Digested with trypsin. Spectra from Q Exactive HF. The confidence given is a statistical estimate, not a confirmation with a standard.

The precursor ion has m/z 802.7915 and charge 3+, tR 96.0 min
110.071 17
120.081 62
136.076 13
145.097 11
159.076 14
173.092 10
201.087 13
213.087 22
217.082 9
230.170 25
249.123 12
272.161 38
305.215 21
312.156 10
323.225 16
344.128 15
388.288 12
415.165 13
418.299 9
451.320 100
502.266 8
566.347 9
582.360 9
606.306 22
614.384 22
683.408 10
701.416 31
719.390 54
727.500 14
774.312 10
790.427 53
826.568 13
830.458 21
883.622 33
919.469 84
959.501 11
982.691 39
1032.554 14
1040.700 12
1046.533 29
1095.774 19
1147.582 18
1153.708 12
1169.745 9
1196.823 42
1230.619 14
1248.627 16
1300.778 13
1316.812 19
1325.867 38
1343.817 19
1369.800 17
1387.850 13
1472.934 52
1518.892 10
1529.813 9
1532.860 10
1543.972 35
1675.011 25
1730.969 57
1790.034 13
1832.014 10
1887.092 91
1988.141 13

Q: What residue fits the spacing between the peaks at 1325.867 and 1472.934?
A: The spacing of 147.067 matches phenylalanine (F), whose residue mass is 147.068.

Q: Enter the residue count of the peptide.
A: Peptide length = 16 residues.

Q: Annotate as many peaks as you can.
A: 451.32 y1, 883.62 y2, 982.69 y3, 1095.77 y4, 1196.82 y5, 1325.87 y6, 1472.93 y7, 1543.97 y8, 1675.01 y9, 1790.03 y10, 1887.09 y11, 1988.14 y12, 159.08 b2, 272.16 b3, 502.27 b5-18, 213.09 internal-PD, 249.12 internal-FT, 344.13 internal-PDM, 415.17 internal-PDMA, 120.08 immonium F, 305.22 intact tag

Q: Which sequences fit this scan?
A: TGLFTPDMAFETIVK[TMTpro]K[TMTpro], probability 0.99

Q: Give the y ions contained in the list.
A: y1, y2, y3, y4, y5, y6, y7, y8, y9, y10, y11 and y12.